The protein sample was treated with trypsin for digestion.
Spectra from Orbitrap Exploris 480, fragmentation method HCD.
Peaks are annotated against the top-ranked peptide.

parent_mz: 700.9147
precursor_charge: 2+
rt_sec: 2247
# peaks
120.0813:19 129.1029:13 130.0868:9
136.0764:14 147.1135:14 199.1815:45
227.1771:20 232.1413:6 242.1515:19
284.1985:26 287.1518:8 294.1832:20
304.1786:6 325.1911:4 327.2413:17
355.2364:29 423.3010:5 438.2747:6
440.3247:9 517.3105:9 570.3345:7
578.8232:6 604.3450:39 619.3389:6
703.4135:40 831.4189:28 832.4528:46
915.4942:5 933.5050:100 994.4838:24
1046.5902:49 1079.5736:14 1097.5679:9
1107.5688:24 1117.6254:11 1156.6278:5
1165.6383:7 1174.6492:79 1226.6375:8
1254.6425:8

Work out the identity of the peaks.
ion	m/z
a2+	199.1815
b2+	227.1771
y2+	232.1413
int LGA	242.1515
b3+	284.1985
a4+	327.2413
b4+	355.2364
y5+	517.3105
y12-H2O++	578.8232
y6+	604.3450
y7+	703.4135
y8+	832.4528
y9-H2O+	915.4942
y9+	933.5050
y10+	1046.5902
y11+	1117.6254
y12-H2O+	1156.6278
y12+	1174.6492

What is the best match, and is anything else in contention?
  LLGALTEVSTALGR (99%)

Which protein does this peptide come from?
CDP-glycerol--poly(Glycerophosphate) glycerophosphotransferase (C3Y92_20500, A0A4P6HSG8, Solidesulfovibrio carbinolicus), residues 383 to 396.

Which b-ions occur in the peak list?
b2, b3 and b4.

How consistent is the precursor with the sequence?
We calculate m/z 700.9090, so the error is +8.1 ppm.